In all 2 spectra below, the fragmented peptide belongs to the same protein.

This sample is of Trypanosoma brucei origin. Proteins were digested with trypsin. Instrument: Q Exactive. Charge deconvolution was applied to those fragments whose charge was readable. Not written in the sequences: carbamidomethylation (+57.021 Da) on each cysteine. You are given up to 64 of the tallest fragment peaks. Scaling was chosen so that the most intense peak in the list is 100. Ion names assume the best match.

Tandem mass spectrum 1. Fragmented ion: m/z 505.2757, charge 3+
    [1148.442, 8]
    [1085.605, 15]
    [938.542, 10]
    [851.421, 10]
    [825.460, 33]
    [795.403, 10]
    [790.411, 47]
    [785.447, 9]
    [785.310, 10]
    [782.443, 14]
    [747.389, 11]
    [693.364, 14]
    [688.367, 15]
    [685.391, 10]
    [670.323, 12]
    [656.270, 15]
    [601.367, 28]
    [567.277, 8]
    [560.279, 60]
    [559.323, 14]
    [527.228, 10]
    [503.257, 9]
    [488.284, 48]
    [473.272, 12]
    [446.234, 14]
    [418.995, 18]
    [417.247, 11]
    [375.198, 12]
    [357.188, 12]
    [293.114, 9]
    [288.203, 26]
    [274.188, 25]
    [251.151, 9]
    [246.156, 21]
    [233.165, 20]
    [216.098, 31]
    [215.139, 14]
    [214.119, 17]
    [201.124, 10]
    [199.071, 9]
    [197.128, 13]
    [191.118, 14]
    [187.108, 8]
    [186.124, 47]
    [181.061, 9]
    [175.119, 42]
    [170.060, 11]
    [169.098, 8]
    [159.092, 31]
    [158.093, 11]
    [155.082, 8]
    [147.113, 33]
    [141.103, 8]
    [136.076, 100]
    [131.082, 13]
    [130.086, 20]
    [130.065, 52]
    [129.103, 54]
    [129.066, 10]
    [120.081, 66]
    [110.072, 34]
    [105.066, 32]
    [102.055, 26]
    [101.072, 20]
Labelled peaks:
- y(1) +K, 147.113
- y(7), 825.460
- y(8) +L, 938.542
- y(9) +F, 1085.605
- b(2) +SQ, 216.098
- b(7), 790.411
- y(1)-H2O, 129.103
- y(1)-NH3, 130.086
- b(2)-NH3, 199.071
- imm Q, 101.072
- imm H, 110.072
- imm F, 120.081
Best candidate: SQNVFLTQNHVVK (99%)

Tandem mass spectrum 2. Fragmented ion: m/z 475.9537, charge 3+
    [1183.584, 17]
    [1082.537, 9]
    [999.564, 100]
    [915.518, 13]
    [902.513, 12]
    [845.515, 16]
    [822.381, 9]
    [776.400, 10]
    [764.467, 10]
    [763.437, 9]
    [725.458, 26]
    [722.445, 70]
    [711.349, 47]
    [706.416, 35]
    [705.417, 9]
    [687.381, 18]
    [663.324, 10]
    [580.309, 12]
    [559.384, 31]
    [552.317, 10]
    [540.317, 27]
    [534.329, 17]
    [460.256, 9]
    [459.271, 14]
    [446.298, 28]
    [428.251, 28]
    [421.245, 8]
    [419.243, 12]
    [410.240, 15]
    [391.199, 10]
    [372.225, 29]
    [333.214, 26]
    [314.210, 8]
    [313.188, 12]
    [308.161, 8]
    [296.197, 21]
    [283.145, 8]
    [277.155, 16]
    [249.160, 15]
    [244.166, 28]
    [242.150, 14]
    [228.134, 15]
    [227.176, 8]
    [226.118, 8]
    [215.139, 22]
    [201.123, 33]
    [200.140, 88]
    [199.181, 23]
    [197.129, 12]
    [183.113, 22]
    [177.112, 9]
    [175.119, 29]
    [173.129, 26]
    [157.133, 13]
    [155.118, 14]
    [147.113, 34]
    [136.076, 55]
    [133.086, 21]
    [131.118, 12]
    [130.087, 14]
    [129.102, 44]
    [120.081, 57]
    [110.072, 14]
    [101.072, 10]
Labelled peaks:
- y(1) +K, 147.113
- y(3) +PQ, 372.225
- y(5) +PA, 540.317
- y(6) +F, 687.381
- y(8) +SK, 902.513
- y(9) +P, 999.564
- b(2) +LS, 201.123
- b(3) +L, 314.210
- y(1)-H2O, 129.102
- y(1)-NH3, 130.087
- b(2)-H2O, 183.113
- b(3)-H2O, 296.197
- b(7)-NH3, 722.445
- a(2), 173.129
- internal-PSK, 313.188
- internal-PSKF, 460.256
- imm Q, 101.072
- imm F, 120.081
Best candidate: LSLIPSKFPAPQK (99%)

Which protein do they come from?
non-specific serine/threonine protein kinase (Tb05.26K5.430, Q57ZV8).

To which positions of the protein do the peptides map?
SQNVFLTQNHVVK (166-178), LSLIPSKFPAPQK (334-346).

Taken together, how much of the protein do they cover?
They account for 26 of the protein's 1030 residues (3%).